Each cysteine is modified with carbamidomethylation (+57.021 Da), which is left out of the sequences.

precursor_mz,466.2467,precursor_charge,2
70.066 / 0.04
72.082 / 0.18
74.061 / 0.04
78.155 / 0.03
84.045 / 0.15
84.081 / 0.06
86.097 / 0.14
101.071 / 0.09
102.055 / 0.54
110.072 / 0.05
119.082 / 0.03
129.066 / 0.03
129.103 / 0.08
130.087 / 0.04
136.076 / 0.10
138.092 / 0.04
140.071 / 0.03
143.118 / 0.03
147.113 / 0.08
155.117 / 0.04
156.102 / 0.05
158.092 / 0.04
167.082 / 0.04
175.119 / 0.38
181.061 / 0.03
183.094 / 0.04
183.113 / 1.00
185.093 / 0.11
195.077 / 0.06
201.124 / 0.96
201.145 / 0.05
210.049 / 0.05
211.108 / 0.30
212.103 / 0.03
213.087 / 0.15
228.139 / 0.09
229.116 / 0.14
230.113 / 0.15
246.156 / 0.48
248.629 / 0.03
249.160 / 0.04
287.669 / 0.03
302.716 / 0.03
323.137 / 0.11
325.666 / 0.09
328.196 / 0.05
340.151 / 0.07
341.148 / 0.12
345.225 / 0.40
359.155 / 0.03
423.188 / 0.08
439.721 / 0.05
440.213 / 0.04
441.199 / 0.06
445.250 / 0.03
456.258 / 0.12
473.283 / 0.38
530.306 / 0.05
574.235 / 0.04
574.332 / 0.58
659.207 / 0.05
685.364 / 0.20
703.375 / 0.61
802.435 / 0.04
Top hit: EVETQVAR, 0.99
Bonds covered: 7 of 7; Protein's organism: Caenorhabditis elegans
Annotation: 72.082: imm V, 74.061: imm T, 84.045: imm E-H2O, 101.071: imm Q, 102.055: a1+, 158.092: y1-NH3+, 175.119: y1+, 201.124: a2+, 211.108: b2-H2O+, 212.103: int. TQ-H2O, 229.116: b2+, 230.113: int. TQ, 246.156: y2+, 287.669: y5++, 328.196: y3-NH3+, 340.151: b3-H2O+, 341.148: int. ETQ-H2O, 345.225: y3+, 359.155: int. ETQ, 441.199: b4-H2O+, 456.258: y4-NH3+, 473.283: y4+, 574.332: y5+, 685.364: y6-H2O+, 703.375: y6+, 802.435: y7+

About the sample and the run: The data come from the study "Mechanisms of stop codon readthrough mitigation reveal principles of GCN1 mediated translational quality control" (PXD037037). Organisms in this study: Caenorhabditis elegans and Homo sapiens. Protease used: trypsin. Instrument used: Q Exactive HF. Fragmentation used: HCD.